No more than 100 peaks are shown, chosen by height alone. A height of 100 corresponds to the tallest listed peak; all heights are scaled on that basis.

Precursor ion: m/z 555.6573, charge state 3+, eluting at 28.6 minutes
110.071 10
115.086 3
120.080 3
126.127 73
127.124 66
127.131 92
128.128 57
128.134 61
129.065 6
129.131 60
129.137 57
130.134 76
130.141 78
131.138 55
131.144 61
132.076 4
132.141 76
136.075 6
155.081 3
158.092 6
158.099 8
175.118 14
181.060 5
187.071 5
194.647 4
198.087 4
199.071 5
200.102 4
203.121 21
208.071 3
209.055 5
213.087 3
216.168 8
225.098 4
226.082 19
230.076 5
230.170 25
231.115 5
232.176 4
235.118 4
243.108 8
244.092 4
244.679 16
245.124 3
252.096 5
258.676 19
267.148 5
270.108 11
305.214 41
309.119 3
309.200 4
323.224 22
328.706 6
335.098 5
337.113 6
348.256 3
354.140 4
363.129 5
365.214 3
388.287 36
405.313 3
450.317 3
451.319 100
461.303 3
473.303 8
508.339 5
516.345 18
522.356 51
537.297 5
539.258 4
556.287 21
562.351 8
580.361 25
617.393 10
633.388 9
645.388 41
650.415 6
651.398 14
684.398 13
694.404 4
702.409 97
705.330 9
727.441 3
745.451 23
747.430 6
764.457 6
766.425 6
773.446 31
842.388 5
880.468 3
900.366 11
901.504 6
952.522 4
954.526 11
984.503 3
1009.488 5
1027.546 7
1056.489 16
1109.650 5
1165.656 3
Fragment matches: 451.319 [y1]; 522.356 [y2]; 650.415 [y3]; 764.457 [y4]; 773.446 [b5]; 901.504 [b6]; 633.388 [y3-NH3]; 747.430 [y4-NH3]; 473.303 [b2-NH3]; 405.313 [a1]; 745.451 [a5]; 226.082 [int(GEG-H2O)]; 244.092 [int(GEG)]; 539.258 [int(PQNQA)]; 305.214 [whole tag]; 126.127 [reporter]; 127.124 [reporter]; 127.131 [reporter]; 128.128 [reporter]; 128.134 [reporter]; 129.131 [reporter]; 129.137 [reporter]; 130.134 [reporter]; 130.141 [reporter]; 131.138 [reporter]; 131.144 [reporter]; 132.141 [reporter]
Candidates:
1. K(+304.21)GEGPQNQAK(+304.21), 0.50
2. (+304.21)-KGEGPQNQAK(+304.21), 0.30
The site of the modification is ambiguous.
Observed mass: 1663.950 Da

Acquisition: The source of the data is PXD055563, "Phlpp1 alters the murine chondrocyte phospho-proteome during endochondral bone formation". The sample was taken from Mus musculus. Sample conditions: material: chondrocytes; extract: total protein (unenriched); fraction: 11. Peptides were generated by digestion with trypsin. Spectra were acquired on Orbitrap Fusion Lumos.